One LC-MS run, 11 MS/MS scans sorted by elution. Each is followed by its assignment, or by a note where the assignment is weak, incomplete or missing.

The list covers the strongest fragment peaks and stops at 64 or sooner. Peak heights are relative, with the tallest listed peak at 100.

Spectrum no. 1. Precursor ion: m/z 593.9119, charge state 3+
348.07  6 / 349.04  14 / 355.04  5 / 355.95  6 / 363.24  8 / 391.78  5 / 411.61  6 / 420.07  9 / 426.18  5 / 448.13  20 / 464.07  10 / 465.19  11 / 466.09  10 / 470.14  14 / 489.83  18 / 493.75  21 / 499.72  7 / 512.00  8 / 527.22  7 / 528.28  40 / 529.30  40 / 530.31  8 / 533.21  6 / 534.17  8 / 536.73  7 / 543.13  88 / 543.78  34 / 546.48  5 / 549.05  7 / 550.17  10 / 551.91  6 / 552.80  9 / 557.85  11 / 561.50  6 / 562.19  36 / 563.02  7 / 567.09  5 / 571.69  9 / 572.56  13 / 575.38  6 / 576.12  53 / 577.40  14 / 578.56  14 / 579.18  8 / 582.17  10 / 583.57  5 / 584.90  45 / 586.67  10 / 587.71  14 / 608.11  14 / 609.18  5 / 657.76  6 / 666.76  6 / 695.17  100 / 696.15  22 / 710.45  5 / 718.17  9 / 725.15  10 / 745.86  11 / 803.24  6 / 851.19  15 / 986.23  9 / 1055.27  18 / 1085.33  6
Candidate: H[+15.9949]GASC[+57.0215]PVGM[+15.9949]GVSC[+57.0215]SADR [60%]; else HGASC[+57.0215]P[+15.9949]VGM[+15.9949]GVSC[+57.0215]SADR [10%]; else none of these [30%]
Peak annotations (top candidate):
348.07  6 y6++ / 349.04  14 n/a / 355.04  5 n/a / 355.95  6 n/a / 363.24  8 b7++ / 391.78  5 b8++ / 411.61  6 n/a / 420.07  9 n/a / 426.18  5 y8++ / 448.13  20 y4 / 464.07  10 n/a / 465.19  11 b9++ / 466.09  10 n/a / 470.14  14 n/a / 489.83  18 n/a / 493.75  21 b10++ / 499.72  7 y9++ / 512.00  8 n/a / 527.22  7 n/a / 528.28  40 y10++ / 529.30  40 n/a / 530.31  8 n/a / 533.21  6 n/a / 534.17  8 b11-H2O++ / 536.73  7 n/a / 543.13  88 b11++ / 543.78  34 n/a / 546.48  5 n/a / 549.05  7 n/a / 550.17  10 n/a / 551.91  6 n/a / 552.80  9 n/a / 557.85  11 n/a / 561.50  6 n/a / 562.19  36 n/a / 563.02  7 n/a / 567.09  5 n/a / 571.69  9 n/a / 572.56  13 n/a / 575.38  6 n/a / 576.12  53 n/a / 577.40  14 n/a / 578.56  14 n/a / 579.18  8 n/a / 582.17  10 n/a / 583.57  5 n/a / 584.90  45 n/a / 586.67  10 b12++ / 587.71  14 n/a / 608.11  14 y5 / 609.18  5 y5 13C / 657.76  6 b13-H2O++ / 666.76  6 b13++ / 695.17  100 y6 / 696.15  22 y6 13C / 710.45  5 n/a / 718.17  9 n/a / 725.15  10 b7 / 745.86  11 b15++ / 803.24  6 b16++ / 851.19  15 y8 / 986.23  9 b10 / 1055.27  18 y10 / 1085.33  6 b11

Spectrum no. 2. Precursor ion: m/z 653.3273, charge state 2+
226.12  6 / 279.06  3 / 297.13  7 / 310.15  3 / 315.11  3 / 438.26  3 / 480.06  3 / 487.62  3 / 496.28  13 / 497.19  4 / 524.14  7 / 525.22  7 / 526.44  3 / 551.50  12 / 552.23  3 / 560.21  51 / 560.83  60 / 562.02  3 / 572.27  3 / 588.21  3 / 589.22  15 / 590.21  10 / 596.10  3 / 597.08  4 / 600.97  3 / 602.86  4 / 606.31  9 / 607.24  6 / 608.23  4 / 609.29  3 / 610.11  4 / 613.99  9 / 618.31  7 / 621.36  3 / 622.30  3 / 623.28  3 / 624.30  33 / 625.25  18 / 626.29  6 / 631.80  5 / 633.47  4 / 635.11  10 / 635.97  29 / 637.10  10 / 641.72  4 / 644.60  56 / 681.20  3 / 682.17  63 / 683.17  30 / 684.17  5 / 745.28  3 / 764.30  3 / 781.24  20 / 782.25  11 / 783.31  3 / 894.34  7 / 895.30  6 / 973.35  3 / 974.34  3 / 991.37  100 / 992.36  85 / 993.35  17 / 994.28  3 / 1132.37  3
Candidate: ADKPLVGTGM[+31.9898]ER [85%]; else none of these [15%]
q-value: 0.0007; Organism: Escherichia coli
Peak annotations:
226.12  6 n/a / 279.06  3 n/a / 297.13  7 b3-H2O / 310.15  3 n/a / 315.11  3 b3 / 438.26  3 n/a / 480.06  3 n/a / 487.62  3 n/a / 496.28  13 y9++ / 497.19  4 n/a / 524.14  7 y4 / 525.22  7 b5 / 526.44  3 n/a / 551.50  12 n/a / 552.23  3 n/a / 560.21  51 y10++ / 560.83  60 n/a / 562.02  3 n/a / 572.27  3 n/a / 588.21  3 n/a / 589.22  15 n/a / 590.21  10 n/a / 596.10  3 n/a / 597.08  4 n/a / 600.97  3 n/a / 602.86  4 n/a / 606.31  9 b6-H2O / 607.24  6 n/a / 608.23  4 n/a / 609.29  3 n/a / 610.11  4 n/a / 613.99  9 n/a / 618.31  7 n/a / 621.36  3 n/a / 622.30  3 n/a / 623.28  3 n/a / 624.30  33 b6 / 625.25  18 n/a / 626.29  6 n/a / 631.80  5 n/a / 633.47  4 n/a / 635.11  10 n/a / 635.97  29 n/a / 637.10  10 n/a / 641.72  4 n/a / 644.60  56 precursor-H2O++ / 681.20  3 b7 / 682.17  63 y6 / 683.17  30 y6 13C / 684.17  5 n/a / 745.28  3 n/a / 764.30  3 n/a / 781.24  20 y7 / 782.25  11 y7 13C / 783.31  3 n/a / 894.34  7 y8 / 895.30  6 n/a / 973.35  3 y9-H2O / 974.34  3 n/a / 991.37  100 y9 / 992.36  85 n/a / 993.35  17 n/a / 994.28  3 n/a / 1132.37  3 n/a

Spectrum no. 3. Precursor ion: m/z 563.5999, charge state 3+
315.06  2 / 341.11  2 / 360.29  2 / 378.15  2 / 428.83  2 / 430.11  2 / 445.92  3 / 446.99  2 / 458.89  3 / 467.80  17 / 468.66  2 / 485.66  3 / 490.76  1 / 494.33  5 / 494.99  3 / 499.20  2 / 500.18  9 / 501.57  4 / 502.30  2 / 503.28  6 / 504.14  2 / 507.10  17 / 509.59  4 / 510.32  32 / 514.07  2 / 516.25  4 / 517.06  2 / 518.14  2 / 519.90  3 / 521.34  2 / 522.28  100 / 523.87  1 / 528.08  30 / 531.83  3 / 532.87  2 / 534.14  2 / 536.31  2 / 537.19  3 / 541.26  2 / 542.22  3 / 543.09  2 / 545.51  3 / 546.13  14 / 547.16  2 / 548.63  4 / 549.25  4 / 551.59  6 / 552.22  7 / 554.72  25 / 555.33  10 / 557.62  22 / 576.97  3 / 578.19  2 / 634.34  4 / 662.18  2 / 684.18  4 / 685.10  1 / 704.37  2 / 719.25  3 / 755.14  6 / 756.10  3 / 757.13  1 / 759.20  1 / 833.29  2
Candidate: HVVVVGAGNTAM[+31.9898]DC[+57.0215]AR [90%]
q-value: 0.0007; Organism: Escherichia coli
Peak annotations:
315.06  2 n/a / 341.11  2 n/a / 360.29  2 n/a / 378.15  2 n/a / 428.83  2 n/a / 430.11  2 n/a / 445.92  3 n/a / 446.99  2 n/a / 458.89  3 n/a / 467.80  17 b10++ / 468.66  2 n/a / 485.66  3 y8++ / 490.76  1 n/a / 494.33  5 n/a / 494.99  3 n/a / 499.20  2 n/a / 500.18  9 n/a / 501.57  4 n/a / 502.30  2 n/a / 503.28  6 n/a / 504.14  2 n/a / 507.10  17 n/a / 509.59  4 n/a / 510.32  32 n/a / 514.07  2 n/a / 516.25  4 n/a / 517.06  2 n/a / 518.14  2 n/a / 519.90  3 n/a / 521.34  2 n/a / 522.28  100 n/a / 523.87  1 n/a / 528.08  30 n/a / 531.83  3 n/a / 532.87  2 n/a / 534.14  2 n/a / 536.31  2 n/a / 537.19  3 n/a / 541.26  2 n/a / 542.22  3 n/a / 543.09  2 n/a / 545.51  3 n/a / 546.13  14 n/a / 547.16  2 n/a / 548.63  4 n/a / 549.25  4 n/a / 551.59  6 n/a / 552.22  7 n/a / 554.72  25 n/a / 555.33  10 n/a / 557.62  22 precursor-H2O+++ / 576.97  3 n/a / 578.19  2 n/a / 634.34  4 n/a / 662.18  2 n/a / 684.18  4 y5 / 685.10  1 y5 13C / 704.37  2 n/a / 719.25  3 n/a / 755.14  6 y6 / 756.10  3 y6 13C / 757.13  1 n/a / 759.20  1 n/a / 833.29  2 n/a

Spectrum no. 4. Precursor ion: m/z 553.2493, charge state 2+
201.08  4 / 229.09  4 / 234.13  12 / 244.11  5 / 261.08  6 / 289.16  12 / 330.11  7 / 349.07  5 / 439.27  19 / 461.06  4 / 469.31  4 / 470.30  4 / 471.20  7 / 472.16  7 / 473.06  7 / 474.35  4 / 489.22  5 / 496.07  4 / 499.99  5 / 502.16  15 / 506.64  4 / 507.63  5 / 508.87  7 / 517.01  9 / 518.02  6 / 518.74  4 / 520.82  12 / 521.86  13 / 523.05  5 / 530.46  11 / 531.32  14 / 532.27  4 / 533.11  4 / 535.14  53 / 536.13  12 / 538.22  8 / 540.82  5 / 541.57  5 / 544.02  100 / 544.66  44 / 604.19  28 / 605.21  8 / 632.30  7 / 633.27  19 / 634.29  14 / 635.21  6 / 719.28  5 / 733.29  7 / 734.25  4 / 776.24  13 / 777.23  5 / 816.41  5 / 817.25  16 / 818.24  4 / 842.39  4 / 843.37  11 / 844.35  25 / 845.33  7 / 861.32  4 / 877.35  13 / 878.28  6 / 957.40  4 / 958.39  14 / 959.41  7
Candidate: DLTGDPW[+31.9898]GGR [90%]
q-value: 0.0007; Organism: Escherichia coli
Peak annotations:
201.08  4 a2 / 229.09  4 b2 / 234.13  12 n/a / 244.11  5 n/a / 261.08  6 n/a / 289.16  12 y3 / 330.11  7 b3 / 349.07  5 n/a / 439.27  19 y8++ / 461.06  4 n/a / 469.31  4 n/a / 470.30  4 n/a / 471.20  7 n/a / 472.16  7 n/a / 473.06  7 n/a / 474.35  4 n/a / 489.22  5 y4-H2O / 496.07  4 n/a / 499.99  5 n/a / 502.16  15 b5 / 506.64  4 n/a / 507.63  5 n/a / 508.87  7 n/a / 517.01  9 n/a / 518.02  6 n/a / 518.74  4 n/a / 520.82  12 n/a / 521.86  13 n/a / 523.05  5 n/a / 530.46  11 n/a / 531.32  14 n/a / 532.27  4 n/a / 533.11  4 n/a / 535.14  53 n/a / 536.13  12 n/a / 538.22  8 n/a / 540.82  5 n/a / 541.57  5 n/a / 544.02  100 precursor-H2O++ / 544.66  44 n/a / 604.19  28 y5 / 605.21  8 y5 13C / 632.30  7 n/a / 633.27  19 n/a / 634.29  14 n/a / 635.21  6 n/a / 719.28  5 y6 / 733.29  7 n/a / 734.25  4 n/a / 776.24  13 y7 / 777.23  5 y7 13C / 816.41  5 n/a / 817.25  16 b7 / 818.24  4 b7 13C / 842.39  4 n/a / 843.37  11 n/a / 844.35  25 n/a / 845.33  7 n/a / 861.32  4 n/a / 877.35  13 y8 / 878.28  6 y8 13C / 957.40  4 n/a / 958.39  14 n/a / 959.41  7 n/a

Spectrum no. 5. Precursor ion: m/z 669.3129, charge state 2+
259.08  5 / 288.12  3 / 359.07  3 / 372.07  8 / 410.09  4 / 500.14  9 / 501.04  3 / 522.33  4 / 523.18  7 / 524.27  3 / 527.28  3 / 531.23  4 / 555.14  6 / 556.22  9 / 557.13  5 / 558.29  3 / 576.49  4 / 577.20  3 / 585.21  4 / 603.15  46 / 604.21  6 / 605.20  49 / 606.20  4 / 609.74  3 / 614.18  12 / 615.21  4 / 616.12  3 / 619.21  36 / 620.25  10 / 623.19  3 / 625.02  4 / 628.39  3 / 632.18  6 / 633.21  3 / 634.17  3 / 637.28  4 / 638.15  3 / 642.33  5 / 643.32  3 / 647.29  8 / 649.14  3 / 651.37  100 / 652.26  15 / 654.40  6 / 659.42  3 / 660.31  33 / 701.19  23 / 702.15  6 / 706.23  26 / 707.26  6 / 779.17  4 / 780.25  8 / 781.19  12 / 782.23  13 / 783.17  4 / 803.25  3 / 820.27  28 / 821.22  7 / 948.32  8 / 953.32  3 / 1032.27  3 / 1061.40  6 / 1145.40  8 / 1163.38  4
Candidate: EM[+15.9949]LQNSPM[+31.9898]ALR [90%]
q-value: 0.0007; Organism: Escherichia coli
Peak annotations:
259.08  5 b2-H2O / 288.12  3 y2 / 359.07  3 y3 / 372.07  8 b3-H2O / 410.09  4 n/a / 500.14  9 b4-H2O / 501.04  3 n/a / 522.33  4 n/a / 523.18  7 n/a / 524.27  3 n/a / 527.28  3 n/a / 531.23  4 n/a / 555.14  6 n/a / 556.22  9 n/a / 557.13  5 n/a / 558.29  3 n/a / 576.49  4 n/a / 577.20  3 n/a / 585.21  4 n/a / 603.15  46 n/a / 604.21  6 n/a / 605.20  49 y10++ / 606.20  4 n/a / 609.74  3 n/a / 614.18  12 b5-H2O / 615.21  4 n/a / 616.12  3 n/a / 619.21  36 y5 / 620.25  10 y5 13C / 623.19  3 n/a / 625.02  4 n/a / 628.39  3 n/a / 632.18  6 b5 / 633.21  3 n/a / 634.17  3 n/a / 637.28  4 n/a / 638.15  3 n/a / 642.33  5 n/a / 643.32  3 n/a / 647.29  8 n/a / 649.14  3 n/a / 651.37  100 n/a / 652.26  15 n/a / 654.40  6 n/a / 659.42  3 n/a / 660.31  33 precursor-H2O++ / 701.19  23 b6-H2O / 702.15  6 n/a / 706.23  26 y6 / 707.26  6 y6 13C / 779.17  4 n/a / 780.25  8 n/a / 781.19  12 n/a / 782.23  13 n/a / 783.17  4 n/a / 803.25  3 y7-NH3 / 820.27  28 y7 / 821.22  7 y7 13C / 948.32  8 y8 / 953.32  3 n/a / 1032.27  3 b9-H2O / 1061.40  6 y9 / 1145.40  8 b10-H2O / 1163.38  4 b10

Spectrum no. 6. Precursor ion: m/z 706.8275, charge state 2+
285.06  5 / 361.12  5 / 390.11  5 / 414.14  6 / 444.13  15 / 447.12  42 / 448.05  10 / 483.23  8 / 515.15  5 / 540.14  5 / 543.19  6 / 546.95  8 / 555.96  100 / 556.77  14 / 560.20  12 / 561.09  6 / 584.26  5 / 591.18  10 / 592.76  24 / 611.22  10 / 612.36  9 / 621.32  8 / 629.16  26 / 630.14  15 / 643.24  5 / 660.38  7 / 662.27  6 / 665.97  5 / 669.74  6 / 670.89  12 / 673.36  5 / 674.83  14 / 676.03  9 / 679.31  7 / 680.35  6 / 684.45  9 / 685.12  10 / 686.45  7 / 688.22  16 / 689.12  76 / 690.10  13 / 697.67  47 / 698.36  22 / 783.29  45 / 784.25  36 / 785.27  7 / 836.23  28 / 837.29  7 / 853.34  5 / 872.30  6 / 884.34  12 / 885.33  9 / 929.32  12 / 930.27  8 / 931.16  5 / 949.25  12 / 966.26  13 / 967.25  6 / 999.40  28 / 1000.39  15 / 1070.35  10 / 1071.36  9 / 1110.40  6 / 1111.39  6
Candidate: IDNAYM[+15.9949]ELGTNR [99%]
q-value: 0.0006; Organism: Escherichia coli; Peptide ends: one end was not made by the enzyme
Peak annotations:
285.06  5 n/a / 361.12  5 n/a / 390.11  5 y3 / 414.14  6 b4 / 444.13  15 n/a / 447.12  42 y4 / 448.05  10 y4 13C / 483.23  8 n/a / 515.15  5 n/a / 540.14  5 n/a / 543.19  6 y5-NH3 / 546.95  8 n/a / 555.96  100 n/a / 556.77  14 n/a / 560.20  12 y5 / 561.09  6 n/a / 584.26  5 n/a / 591.18  10 n/a / 592.76  24 y10++ / 611.22  10 n/a / 612.36  9 n/a / 621.32  8 n/a / 629.16  26 n/a / 630.14  15 n/a / 643.24  5 n/a / 660.38  7 n/a / 662.27  6 n/a / 665.97  5 n/a / 669.74  6 n/a / 670.89  12 n/a / 673.36  5 n/a / 674.83  14 n/a / 676.03  9 n/a / 679.31  7 n/a / 680.35  6 n/a / 684.45  9 n/a / 685.12  10 n/a / 686.45  7 n/a / 688.22  16 n/a / 689.12  76 y6 / 690.10  13 y6 13C / 697.67  47 precursor-H2O++ / 698.36  22 n/a / 783.29  45 n/a / 784.25  36 n/a / 785.27  7 n/a / 836.23  28 y7 / 837.29  7 y7 13C / 853.34  5 b7 / 872.30  6 n/a / 884.34  12 n/a / 885.33  9 n/a / 929.32  12 n/a / 930.27  8 n/a / 931.16  5 n/a / 949.25  12 b8-NH3 / 966.26  13 b8 / 967.25  6 b8 13C / 999.40  28 y8 / 1000.39  15 y8 13C / 1070.35  10 y9 / 1071.36  9 n/a / 1110.40  6 n/a / 1111.39  6 n/a

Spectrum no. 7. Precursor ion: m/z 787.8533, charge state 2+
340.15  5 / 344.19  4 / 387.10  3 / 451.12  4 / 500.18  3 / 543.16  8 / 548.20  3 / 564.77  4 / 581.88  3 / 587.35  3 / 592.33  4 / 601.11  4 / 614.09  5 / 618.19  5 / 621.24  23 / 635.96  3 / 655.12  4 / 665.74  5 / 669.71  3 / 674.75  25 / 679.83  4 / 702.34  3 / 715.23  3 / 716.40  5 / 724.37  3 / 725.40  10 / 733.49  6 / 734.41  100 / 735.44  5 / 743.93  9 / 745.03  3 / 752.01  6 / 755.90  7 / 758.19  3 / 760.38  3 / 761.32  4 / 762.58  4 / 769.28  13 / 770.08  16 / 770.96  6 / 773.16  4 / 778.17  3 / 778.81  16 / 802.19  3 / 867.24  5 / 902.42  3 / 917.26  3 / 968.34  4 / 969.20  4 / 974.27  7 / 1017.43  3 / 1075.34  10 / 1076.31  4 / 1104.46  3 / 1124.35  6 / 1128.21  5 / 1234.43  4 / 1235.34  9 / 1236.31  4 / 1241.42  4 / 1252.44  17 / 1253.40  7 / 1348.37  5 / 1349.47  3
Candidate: IILC[+57.0215]TGDM[+31.9898]GFGAC[+57.0215]K [85%]; else none of these [15%]
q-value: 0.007; Organism: Escherichia coli
Peak annotations:
340.15  5 b3 / 344.19  4 n/a / 387.10  3 n/a / 451.12  4 n/a / 500.18  3 b4 / 543.16  8 n/a / 548.20  3 n/a / 564.77  4 n/a / 581.88  3 n/a / 587.35  3 n/a / 592.33  4 n/a / 601.11  4 n/a / 614.09  5 n/a / 618.19  5 y11++ / 621.24  23 y6-H2O / 635.96  3 n/a / 655.12  4 n/a / 665.74  5 n/a / 669.71  3 n/a / 674.75  25 y12++ / 679.83  4 n/a / 702.34  3 n/a / 715.23  3 n/a / 716.40  5 n/a / 724.37  3 n/a / 725.40  10 n/a / 733.49  6 n/a / 734.41  100 n/a / 735.44  5 n/a / 743.93  9 n/a / 745.03  3 n/a / 752.01  6 n/a / 755.90  7 n/a / 758.19  3 n/a / 760.38  3 n/a / 761.32  4 n/a / 762.58  4 n/a / 769.28  13 n/a / 770.08  16 n/a / 770.96  6 n/a / 773.16  4 n/a / 778.17  3 n/a / 778.81  16 precursor-H2O++ / 802.19  3 y7 / 867.24  5 n/a / 902.42  3 n/a / 917.26  3 y8 / 968.34  4 n/a / 969.20  4 n/a / 974.27  7 y9 / 1017.43  3 n/a / 1075.34  10 y10 / 1076.31  4 y10 13C / 1104.46  3 n/a / 1124.35  6 n/a / 1128.21  5 n/a / 1234.43  4 n/a / 1235.34  9 y11 / 1236.31  4 y11 13C / 1241.42  4 n/a / 1252.44  17 n/a / 1253.40  7 n/a / 1348.37  5 y12 / 1349.47  3 y12 13C

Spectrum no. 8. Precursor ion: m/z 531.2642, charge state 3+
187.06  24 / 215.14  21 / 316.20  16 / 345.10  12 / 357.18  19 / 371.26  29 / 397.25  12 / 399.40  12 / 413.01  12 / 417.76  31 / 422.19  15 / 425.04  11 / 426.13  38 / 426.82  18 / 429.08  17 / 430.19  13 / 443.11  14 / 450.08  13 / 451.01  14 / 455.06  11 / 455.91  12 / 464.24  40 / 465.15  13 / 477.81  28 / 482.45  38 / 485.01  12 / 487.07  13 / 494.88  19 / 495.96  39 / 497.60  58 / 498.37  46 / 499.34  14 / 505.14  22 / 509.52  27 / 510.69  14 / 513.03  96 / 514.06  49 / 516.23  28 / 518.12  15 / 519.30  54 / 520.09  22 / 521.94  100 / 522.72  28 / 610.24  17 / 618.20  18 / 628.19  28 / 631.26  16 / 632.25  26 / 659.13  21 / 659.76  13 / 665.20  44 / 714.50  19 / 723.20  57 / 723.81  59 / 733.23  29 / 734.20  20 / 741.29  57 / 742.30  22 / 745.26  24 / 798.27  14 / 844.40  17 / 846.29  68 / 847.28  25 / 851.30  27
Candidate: M[+15.9949]IH[+15.9949]TLLGEENFQK [65%]; else none of these [35%]
Peak annotations:
187.06  24 n/a / 215.14  21 n/a / 316.20  16 n/a / 345.10  12 n/a / 357.18  19 n/a / 371.26  29 b6++ / 397.25  12 n/a / 399.40  12 n/a / 413.01  12 n/a / 417.76  31 n/a / 422.19  15 y3 / 425.04  11 n/a / 426.13  38 y7++ / 426.82  18 n/a / 429.08  17 n/a / 430.19  13 n/a / 443.11  14 n/a / 450.08  13 n/a / 451.01  14 n/a / 455.06  11 n/a / 455.91  12 n/a / 464.24  40 b8++ / 465.15  13 n/a / 477.81  28 n/a / 482.45  38 y12+++ or y8++ / 485.01  12 n/a / 487.07  13 n/a / 494.88  19 n/a / 495.96  39 n/a / 497.60  58 n/a / 498.37  46 n/a / 499.34  14 n/a / 505.14  22 n/a / 509.52  27 n/a / 510.69  14 n/a / 513.03  96 n/a / 514.06  49 n/a / 516.23  28 n/a / 518.12  15 n/a / 519.30  54 n/a / 520.09  22 n/a / 521.94  100 n/a / 522.72  28 n/a / 610.24  17 b5-H2O / 618.20  18 n/a / 628.19  28 b5 / 631.26  16 n/a / 632.25  26 n/a / 659.13  21 b11++ / 659.76  13 n/a / 665.20  44 y5 / 714.50  19 n/a / 723.20  57 n/a / 723.81  59 b12++ / 733.23  29 n/a / 734.20  20 n/a / 741.29  57 b6 / 742.30  22 b6 13C / 745.26  24 n/a / 798.27  14 b7 / 844.40  17 n/a / 846.29  68 n/a / 847.28  25 n/a / 851.30  27 y7

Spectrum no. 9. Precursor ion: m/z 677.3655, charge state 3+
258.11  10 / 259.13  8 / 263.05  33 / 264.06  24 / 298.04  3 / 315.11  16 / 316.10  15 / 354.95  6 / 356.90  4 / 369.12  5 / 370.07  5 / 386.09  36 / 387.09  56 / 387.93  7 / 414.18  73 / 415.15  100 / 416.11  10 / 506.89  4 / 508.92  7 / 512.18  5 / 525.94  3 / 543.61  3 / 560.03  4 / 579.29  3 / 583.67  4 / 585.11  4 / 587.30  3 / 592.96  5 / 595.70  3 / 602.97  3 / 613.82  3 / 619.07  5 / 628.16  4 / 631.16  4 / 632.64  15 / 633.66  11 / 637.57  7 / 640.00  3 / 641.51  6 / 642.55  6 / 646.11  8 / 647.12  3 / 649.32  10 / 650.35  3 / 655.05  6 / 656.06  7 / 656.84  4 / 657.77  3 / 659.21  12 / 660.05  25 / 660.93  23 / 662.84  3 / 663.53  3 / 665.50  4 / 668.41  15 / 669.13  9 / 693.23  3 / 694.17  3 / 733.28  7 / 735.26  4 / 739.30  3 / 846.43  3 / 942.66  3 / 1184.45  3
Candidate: no confident match

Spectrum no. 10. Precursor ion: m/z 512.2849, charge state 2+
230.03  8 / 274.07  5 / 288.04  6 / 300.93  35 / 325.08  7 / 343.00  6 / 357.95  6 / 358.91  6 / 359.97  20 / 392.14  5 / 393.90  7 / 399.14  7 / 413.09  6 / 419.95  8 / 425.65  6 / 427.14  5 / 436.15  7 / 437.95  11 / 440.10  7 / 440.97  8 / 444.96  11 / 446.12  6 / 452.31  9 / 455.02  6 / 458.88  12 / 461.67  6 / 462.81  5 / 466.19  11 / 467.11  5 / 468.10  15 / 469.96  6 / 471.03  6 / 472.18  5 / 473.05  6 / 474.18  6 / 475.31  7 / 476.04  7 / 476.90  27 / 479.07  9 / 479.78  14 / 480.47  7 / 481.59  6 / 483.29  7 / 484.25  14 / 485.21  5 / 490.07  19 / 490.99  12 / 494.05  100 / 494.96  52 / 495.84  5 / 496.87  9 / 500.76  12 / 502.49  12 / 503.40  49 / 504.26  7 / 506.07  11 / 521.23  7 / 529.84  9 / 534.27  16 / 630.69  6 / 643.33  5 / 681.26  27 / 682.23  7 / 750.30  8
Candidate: NN[+0.9840]LFFVIR [60%]; else N[+0.9840]NLFFVIR [35%]
Organism: Escherichia coli
Peak annotations (top candidate):
230.03  8 b2 / 274.07  5 n/a / 288.04  6 y2 / 300.93  35 n/a / 325.08  7 b3-H2O / 343.00  6 b3 / 357.95  6 n/a / 358.91  6 n/a / 359.97  20 n/a / 392.14  5 n/a / 393.90  7 n/a / 399.14  7 n/a / 413.09  6 n/a / 419.95  8 n/a / 425.65  6 n/a / 427.14  5 n/a / 436.15  7 n/a / 437.95  11 n/a / 440.10  7 n/a / 440.97  8 n/a / 444.96  11 n/a / 446.12  6 n/a / 452.31  9 n/a / 455.02  6 n/a / 458.88  12 n/a / 461.67  6 n/a / 462.81  5 n/a / 466.19  11 n/a / 467.11  5 n/a / 468.10  15 n/a / 469.96  6 n/a / 471.03  6 n/a / 472.18  5 n/a / 473.05  6 b4-NH3 / 474.18  6 n/a / 475.31  7 n/a / 476.04  7 n/a / 476.90  27 n/a / 479.07  9 n/a / 479.78  14 n/a / 480.47  7 n/a / 481.59  6 n/a / 483.29  7 n/a / 484.25  14 n/a / 485.21  5 n/a / 490.07  19 b4 / 490.99  12 n/a / 494.05  100 n/a / 494.96  52 n/a / 495.84  5 n/a / 496.87  9 n/a / 500.76  12 n/a / 502.49  12 n/a / 503.40  49 precursor-H2O++ / 504.26  7 n/a / 506.07  11 n/a / 521.23  7 n/a / 529.84  9 n/a / 534.27  16 y4 / 630.69  6 n/a / 643.33  5 n/a / 681.26  27 y5 / 682.23  7 y5 13C / 750.30  8 n/a

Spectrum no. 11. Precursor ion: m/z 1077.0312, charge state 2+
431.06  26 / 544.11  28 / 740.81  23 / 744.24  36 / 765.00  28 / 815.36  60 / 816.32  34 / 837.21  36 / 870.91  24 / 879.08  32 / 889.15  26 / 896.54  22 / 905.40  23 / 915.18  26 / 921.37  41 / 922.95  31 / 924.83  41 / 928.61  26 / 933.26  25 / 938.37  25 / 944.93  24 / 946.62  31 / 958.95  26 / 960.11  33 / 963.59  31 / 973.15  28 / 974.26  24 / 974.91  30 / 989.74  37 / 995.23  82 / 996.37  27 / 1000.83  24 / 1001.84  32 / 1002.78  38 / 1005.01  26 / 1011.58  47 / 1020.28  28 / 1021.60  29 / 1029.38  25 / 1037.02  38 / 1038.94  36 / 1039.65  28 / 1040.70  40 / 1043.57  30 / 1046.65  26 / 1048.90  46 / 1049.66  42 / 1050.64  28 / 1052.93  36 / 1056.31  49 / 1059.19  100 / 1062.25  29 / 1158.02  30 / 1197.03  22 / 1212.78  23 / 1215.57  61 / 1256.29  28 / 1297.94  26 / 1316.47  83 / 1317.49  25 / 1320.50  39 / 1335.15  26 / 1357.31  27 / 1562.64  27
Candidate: LM[+31.9898]GEQFVTGETIAEALANAR [85%]; else none of these [15%]
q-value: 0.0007; Organism: Escherichia coli
Peak annotations:
431.06  26 y4 / 544.11  28 y5 / 740.81  23 n/a / 744.24  36 y7 / 765.00  28 n/a / 815.36  60 y8 / 816.32  34 y8 13C / 837.21  36 b7 / 870.91  24 n/a / 879.08  32 n/a / 889.15  26 n/a / 896.54  22 n/a / 905.40  23 n/a / 915.18  26 n/a / 921.37  41 n/a / 922.95  31 n/a / 924.83  41 n/a / 928.61  26 y9 / 933.26  25 n/a / 938.37  25 b8 / 944.93  24 n/a / 946.62  31 n/a / 958.95  26 n/a / 960.11  33 n/a / 963.59  31 n/a / 973.15  28 n/a / 974.26  24 n/a / 974.91  30 n/a / 989.74  37 n/a / 995.23  82 b9 / 996.37  27 b9 13C / 1000.83  24 n/a / 1001.84  32 n/a / 1002.78  38 n/a / 1005.01  26 n/a / 1011.58  47 n/a / 1020.28  28 y19++ / 1021.60  29 n/a / 1029.38  25 y10 / 1037.02  38 n/a / 1038.94  36 n/a / 1039.65  28 n/a / 1040.70  40 n/a / 1043.57  30 n/a / 1046.65  26 n/a / 1048.90  46 n/a / 1049.66  42 n/a / 1050.64  28 n/a / 1052.93  36 n/a / 1056.31  49 n/a / 1059.19  100 n/a / 1062.25  29 n/a / 1158.02  30 n/a / 1197.03  22 n/a / 1212.78  23 n/a / 1215.57  61 y12 / 1256.29  28 n/a / 1297.94  26 n/a / 1316.47  83 y13 / 1317.49  25 y13 13C / 1320.50  39 b12-H2O / 1335.15  26 n/a / 1357.31  27 n/a / 1562.64  27 y15

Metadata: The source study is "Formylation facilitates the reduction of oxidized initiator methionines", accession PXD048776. The sample is from Escherichia coli. Experimental condition: method: C18 nanoLC, Orbitrap Fusion Lumos, positive mode, DDA CID. Digestion was done with trypsin. Acquired with CID fragmentation. Fragments were measured at unit resolution, so match them within 0.5 m/z.